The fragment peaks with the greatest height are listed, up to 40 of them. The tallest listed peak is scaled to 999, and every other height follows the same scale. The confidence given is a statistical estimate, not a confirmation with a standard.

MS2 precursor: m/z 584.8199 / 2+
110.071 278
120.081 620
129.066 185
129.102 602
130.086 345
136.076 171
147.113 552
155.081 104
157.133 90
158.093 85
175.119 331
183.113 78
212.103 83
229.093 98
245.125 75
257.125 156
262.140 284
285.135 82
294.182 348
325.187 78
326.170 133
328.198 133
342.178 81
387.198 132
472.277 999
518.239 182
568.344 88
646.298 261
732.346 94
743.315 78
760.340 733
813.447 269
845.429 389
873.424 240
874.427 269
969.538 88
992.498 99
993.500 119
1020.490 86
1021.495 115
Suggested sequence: AGAGVNNIPIDK
Probability: 50%
Close rivals: AGAGVNNIPLDK 50%
Peak annotations (top candidate): 147.113 (y1+) | 262.140 (y2+) | 472.277 (y4+) | 813.447 (y7+) | 969.538 (y9+) | 129.066 (b2+) | 257.125 (b4+) | 129.102 (y1-H2O+) | 130.086 (y1-NH3+) | 325.187 (internal NIP) | 326.170 (internal PID) | 342.178 (internal NNI)
Probably co-isolated: RTEMQNIFK, 2+, precursor 583.80. Ions: 294.182 (y2+) | 387.198 (b3+) | 518.239 (b4+) | 646.298 (b5+) | 760.340 (b6+) | 873.424 (b7+) | 1020.490 (b8+)

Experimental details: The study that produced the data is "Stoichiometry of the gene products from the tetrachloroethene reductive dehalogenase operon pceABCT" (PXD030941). Taxon: Dehalobacter restrictus. The sample was digested using trypsin. Instrument: Orbitrap Exploris 480; fragmentation: HCD.